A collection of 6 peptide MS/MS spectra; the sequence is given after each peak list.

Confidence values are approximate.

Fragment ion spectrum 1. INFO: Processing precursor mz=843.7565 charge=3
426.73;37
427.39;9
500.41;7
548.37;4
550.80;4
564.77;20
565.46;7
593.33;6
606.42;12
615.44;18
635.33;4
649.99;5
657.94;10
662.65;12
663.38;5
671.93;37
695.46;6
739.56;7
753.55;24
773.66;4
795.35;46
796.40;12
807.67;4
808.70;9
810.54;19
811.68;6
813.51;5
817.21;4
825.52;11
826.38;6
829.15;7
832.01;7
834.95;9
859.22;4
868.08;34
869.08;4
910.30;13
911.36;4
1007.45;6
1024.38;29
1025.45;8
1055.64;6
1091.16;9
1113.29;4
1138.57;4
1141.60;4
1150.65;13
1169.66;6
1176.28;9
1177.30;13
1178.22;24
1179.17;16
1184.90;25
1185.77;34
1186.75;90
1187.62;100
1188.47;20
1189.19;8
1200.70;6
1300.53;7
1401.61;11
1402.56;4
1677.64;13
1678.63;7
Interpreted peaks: 635.33 is y6+; 795.35 is y7+; 910.30 is y8+; 1024.38 is y9+; 1187.62 is y10+; 1300.53 is y11+; 1401.61 is y12+; 1677.64 is y14+; 426.73 is b2++; 500.41 is b3++; 564.77 is b4++; 615.44 is b5++; 671.93 is b6++; 753.55 is b7++; 810.54 is b8++; 868.08 is b9++; 1055.64 is b12++; 1091.16 is b13++; 1178.22 is b15++; 1007.45 is y9-NH3+; 796.40 is y7+ M+1; 911.36 is y8+ M+1; 1025.45 is y9+ M+1; 1188.47 is y10+ M+1; 1402.56 is y12+ M+1; 1678.63 is y14+ M+1
ID: [+304.2071]-K[+304.2071]DFETLYNDC[+57.0215]TNASSR
Chance of being right: 99%
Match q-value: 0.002; Neutral mass: 2528.248 Da; Residues the ladder does not order: K1-D2, T11-N12

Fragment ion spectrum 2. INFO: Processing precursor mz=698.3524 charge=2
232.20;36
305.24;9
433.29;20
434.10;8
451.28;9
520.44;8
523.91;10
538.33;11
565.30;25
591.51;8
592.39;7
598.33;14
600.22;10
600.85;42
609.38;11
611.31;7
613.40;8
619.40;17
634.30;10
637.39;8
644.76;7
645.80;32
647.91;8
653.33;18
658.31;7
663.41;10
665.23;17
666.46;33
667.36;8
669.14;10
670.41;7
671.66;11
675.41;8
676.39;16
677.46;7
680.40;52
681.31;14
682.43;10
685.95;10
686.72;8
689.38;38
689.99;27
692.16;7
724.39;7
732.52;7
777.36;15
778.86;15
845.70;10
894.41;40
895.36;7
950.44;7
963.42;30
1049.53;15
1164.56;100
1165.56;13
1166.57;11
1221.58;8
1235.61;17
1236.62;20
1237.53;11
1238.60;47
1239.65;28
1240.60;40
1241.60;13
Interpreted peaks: 232.20 is y2+; 777.36 is y7+; 963.42 is y9+; 433.29 is b1+; 520.44 is b2+; 619.40 is b3+; 676.39 is b4+; 950.44 is b6+; 1049.53 is b7+; 1164.56 is b8+; 1221.58 is b9+; 658.31 is b4-H2O+; 591.51 is a3+; 689.38 is precursor-H2O++; 677.46 is b4+ M+1; 1165.56 is b8+ M+1
ID: [+304.2071]-QSVGC[+57.0215]NVDGR
Chance of being right: 99%
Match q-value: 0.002; Neutral mass: 1394.690 Da; Residues the ladder does not order: C5-N6

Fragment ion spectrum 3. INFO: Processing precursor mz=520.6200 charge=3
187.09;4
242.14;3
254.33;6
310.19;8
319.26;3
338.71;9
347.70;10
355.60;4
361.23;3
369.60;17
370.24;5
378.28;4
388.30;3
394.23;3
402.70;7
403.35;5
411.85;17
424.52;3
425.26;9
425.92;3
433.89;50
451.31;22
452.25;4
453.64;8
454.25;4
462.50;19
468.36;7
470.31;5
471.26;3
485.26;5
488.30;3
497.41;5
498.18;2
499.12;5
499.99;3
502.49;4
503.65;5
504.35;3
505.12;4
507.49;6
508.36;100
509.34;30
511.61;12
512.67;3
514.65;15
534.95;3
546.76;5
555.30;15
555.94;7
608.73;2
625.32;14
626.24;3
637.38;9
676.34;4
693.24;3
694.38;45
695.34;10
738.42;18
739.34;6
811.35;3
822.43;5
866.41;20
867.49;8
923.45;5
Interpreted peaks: 451.31 is y1+; 508.36 is y2+; 637.38 is y3+; 694.38 is y4+; 347.70 is y4++; 822.43 is y5+; 411.85 is y5++; 468.36 is y6++; 625.32 is b5+; 738.42 is b6+; 369.60 is b6++; 866.41 is b7+; 433.89 is b7++; 923.45 is b8+; 462.50 is b8++; 555.30 is b10++; 514.65 is precursor-H2O+++; 452.25 is y1+ M+1; 509.34 is y2+ M+1; 626.24 is b5+ M+1; 695.34 is y4+ M+1; 739.34 is b6+ M+1; 867.49 is b7+ M+1
ID: RPDQQLQGEGK[+304.2071]
Chance of being right: 99%
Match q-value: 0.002; Neutral mass: 1558.838 Da; Residues the ladder does not order: R1-Q5

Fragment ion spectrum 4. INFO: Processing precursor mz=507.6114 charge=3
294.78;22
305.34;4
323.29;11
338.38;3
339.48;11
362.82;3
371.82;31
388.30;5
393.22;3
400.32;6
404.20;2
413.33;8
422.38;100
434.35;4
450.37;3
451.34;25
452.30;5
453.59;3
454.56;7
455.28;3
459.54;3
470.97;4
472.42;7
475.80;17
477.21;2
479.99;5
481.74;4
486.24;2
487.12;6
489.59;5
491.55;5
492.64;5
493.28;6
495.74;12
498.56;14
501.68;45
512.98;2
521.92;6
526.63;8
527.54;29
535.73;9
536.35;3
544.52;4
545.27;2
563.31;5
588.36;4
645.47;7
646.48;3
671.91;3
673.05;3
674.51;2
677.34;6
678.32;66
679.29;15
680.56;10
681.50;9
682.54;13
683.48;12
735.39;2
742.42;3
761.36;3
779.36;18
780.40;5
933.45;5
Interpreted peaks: 451.34 is y1+; 588.36 is y2+; 294.78 is y2++; 645.47 is y3+; 323.29 is y3++; 742.42 is y4+; 371.82 is y4++; 422.38 is y5++; 563.31 is b2+; 678.32 is b3+; 779.36 is b4+; 933.45 is b6+; 501.68 is precursor-H2O+++; 452.30 is y1+ M+1; 646.48 is y3+ M+1; 679.29 is b3+ M+1; 780.40 is b4+ M+1
ID: [+304.2071]-EEDTPGHK[+304.2071]
Chance of being right: 99%
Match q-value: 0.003; Neutral mass: 1519.812 Da; Residues the ladder does not order: E1-E2

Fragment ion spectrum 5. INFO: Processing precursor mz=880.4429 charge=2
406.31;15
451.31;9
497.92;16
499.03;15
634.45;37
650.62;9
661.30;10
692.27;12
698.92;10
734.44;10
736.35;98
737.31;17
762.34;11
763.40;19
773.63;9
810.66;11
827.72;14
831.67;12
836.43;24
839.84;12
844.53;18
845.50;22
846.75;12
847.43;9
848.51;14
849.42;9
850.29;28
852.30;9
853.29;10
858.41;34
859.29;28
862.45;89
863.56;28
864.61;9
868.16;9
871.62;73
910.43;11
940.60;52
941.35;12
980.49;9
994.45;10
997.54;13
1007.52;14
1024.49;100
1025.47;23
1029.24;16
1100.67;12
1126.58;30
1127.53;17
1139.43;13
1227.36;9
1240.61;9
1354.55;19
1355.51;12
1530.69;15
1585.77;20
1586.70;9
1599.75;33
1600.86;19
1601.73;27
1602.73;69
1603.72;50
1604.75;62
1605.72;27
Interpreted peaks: 763.40 is y7+; 910.43 is y8+; 1024.49 is y9+; 1139.43 is y10+; 1354.55 is y12+; 406.31 is b1+; 736.35 is b4+; 850.29 is b5+; 997.54 is b6+; 1126.58 is b7+; 1585.77 is b12+; 1007.52 is y9-NH3+; 980.49 is b6-NH3+; 634.45 is y6+ or y11++; 871.62 is precursor-H2O++; 737.31 is b4+ M+1; 1025.47 is y9+ M+1; 1127.53 is b7+ M+1; 1355.51 is y12+ M+1; 1586.70 is b12+ M+1
ID: [+304.2071]-TSQDNFETSTVAR
Chance of being right: 99%
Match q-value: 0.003; Neutral mass: 1758.871 Da; Residues the ladder does not order: S2-Q3, T8-A12

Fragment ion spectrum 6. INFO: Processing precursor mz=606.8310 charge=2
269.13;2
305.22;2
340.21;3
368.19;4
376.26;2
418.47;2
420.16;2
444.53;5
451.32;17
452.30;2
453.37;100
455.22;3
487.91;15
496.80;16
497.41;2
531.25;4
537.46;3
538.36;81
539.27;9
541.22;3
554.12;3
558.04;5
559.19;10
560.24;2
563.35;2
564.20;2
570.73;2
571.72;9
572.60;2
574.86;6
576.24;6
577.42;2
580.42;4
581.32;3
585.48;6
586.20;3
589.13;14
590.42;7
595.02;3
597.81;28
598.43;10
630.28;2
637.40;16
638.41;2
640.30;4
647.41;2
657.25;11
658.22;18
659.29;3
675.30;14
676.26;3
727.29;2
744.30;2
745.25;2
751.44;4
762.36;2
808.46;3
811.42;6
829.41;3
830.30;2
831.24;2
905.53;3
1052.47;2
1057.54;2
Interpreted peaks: 451.32 is y1+; 538.36 is y2+; 637.40 is y3+; 751.44 is y4+; 808.46 is y5+; 905.53 is y6+; 453.37 is y6++; 496.80 is y7++; 576.24 is b6+; 675.30 is b7+; 762.36 is b8+; 487.91 is y7-H2O++; 559.19 is b6-NH3+; 657.25 is b7-H2O+; 658.22 is b7-NH3+; 744.30 is b8-H2O+; 597.81 is precursor-H2O++; 452.30 is y1+ M+1; 539.27 is y2+ M+1; 560.24 is b6-NH3+ M+1; 577.42 is b6+ M+1; 638.41 is y3+ M+1; 659.29 is b7-NH3+ M+1; 676.26 is b7+ M+1
ID: YGSPGNVSK[+304.2071]
Chance of being right: 99%
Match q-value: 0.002; Neutral mass: 1211.647 Da; Residues the ladder does not order: Y1-G2

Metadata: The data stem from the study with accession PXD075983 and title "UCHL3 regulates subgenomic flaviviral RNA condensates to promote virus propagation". Sample origin: Homo sapiens. Biotin-labelled proteins captured on streptavidin magnetic beads, eluted by boiling, digested, TMT labelled, peptides fractionated; LC-MS/MS on Q Exactive Orbitrap. The sample: strain: HEK293; material: streptavidin pulldown of cell lysate; extract: biotinylated proteins (BASU proximity labelling, streptavidin enrichment); mixed conditions: ZIKV sfRNA-BoxB or control RNA motif, Zika virus or mock infection. Enzyme used for proteolysis: trypsin. Instrument: Q Exactive HF (fragmentation by CID). Expect fragment mass errors of up to 0.5 m/z.